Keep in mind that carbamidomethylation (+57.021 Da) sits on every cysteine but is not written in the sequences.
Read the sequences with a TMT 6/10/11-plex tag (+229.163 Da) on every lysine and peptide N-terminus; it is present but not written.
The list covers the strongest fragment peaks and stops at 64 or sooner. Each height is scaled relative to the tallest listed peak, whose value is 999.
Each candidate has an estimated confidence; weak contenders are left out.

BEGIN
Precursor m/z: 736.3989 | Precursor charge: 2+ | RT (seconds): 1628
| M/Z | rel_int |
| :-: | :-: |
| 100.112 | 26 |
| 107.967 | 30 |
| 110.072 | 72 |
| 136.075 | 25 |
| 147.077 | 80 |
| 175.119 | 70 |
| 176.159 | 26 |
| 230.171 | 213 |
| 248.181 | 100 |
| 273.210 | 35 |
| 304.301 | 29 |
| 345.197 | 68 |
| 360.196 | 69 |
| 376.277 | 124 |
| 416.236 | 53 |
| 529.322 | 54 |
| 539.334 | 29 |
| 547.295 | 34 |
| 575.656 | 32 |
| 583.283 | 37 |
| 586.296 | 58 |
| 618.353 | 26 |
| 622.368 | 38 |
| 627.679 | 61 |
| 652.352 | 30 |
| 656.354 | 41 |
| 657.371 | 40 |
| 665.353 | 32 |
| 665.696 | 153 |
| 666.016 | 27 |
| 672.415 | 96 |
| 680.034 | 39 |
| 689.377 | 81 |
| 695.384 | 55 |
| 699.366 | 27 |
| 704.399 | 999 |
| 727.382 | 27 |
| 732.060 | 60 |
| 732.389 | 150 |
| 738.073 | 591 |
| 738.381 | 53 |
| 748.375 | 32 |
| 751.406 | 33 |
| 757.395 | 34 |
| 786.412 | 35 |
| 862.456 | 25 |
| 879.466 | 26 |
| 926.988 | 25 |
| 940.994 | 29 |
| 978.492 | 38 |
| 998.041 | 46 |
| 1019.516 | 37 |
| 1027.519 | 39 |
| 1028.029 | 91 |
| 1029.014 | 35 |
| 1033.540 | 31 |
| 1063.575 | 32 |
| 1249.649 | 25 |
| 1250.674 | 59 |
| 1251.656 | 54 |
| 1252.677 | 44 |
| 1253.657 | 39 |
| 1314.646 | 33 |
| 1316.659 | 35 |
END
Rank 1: DALQEM[+15.9949]YK
Confidence: high, 90%
Runners-up: none
Mass error: +2.6 ppm | Backbone bonds with an ion: 7 of 7 | Taxon: Rattus norvegicus
Labelled peaks: [(136.075, "Imm-Y"), (230.171, "tag ion"), (345.197, "b1"), (376.277, "y1"), (416.236, "b2"), (529.322, "b3"), (539.334, "y2"), (657.371, "b4"), (704.399, "p-64^2"), (727.382, "p-18^2"), (786.412, "b5")]

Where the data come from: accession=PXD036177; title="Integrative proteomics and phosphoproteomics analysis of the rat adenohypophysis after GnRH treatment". In terms of species, the sample is from Rattus norvegicus. Experimental condition: material: adenohypophysis; multiplexed conditions: negative control and GnRH (gonadorelin) treated. Enzymatic digestion was performed using trypsin. The measurements used Q Exactive HF as the mass spectrometer and HCD for fragmentation.